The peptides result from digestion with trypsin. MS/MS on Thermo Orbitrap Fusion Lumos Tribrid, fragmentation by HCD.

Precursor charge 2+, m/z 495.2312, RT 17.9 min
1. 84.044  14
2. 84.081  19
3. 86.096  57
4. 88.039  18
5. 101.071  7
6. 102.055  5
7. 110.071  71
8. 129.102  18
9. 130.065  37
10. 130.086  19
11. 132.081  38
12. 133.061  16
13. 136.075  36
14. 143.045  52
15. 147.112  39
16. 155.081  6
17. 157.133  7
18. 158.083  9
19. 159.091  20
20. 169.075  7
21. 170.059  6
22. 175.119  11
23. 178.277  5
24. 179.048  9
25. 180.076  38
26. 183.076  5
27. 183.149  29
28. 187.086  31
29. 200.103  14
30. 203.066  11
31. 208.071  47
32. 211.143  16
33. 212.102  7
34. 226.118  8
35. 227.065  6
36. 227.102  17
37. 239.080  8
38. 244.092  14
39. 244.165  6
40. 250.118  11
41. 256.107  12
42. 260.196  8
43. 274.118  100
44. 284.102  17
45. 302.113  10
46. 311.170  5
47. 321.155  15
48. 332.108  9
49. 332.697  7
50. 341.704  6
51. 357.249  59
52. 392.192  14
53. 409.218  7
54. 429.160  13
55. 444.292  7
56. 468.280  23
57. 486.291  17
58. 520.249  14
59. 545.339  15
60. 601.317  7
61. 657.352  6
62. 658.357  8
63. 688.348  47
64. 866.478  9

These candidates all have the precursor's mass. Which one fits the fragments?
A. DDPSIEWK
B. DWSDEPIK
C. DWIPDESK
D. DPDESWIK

Answer: B
Series b and y, matched ions: 1 for A, 7 for B, 3 for C and 2 for D.

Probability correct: 98%
Assigned peaks: Imm-E-H2O 84.044 | Imm-K-NH3 84.081 | Imm-L/I 86.096 | a1 88.039 | Imm-E 102.055 | y1-H2O 129.102 | y1-NH3 130.086 | y1 147.112 | Imm-W 159.091 | y2 260.196 | a2 274.118 | b2-H2O 284.102 | b2 302.113 | internal SDE 332.108 | y3 357.249 | internal SDEP 429.160 | y4-H2O 468.280 | y4 486.291 | y5 601.317 | y6 688.348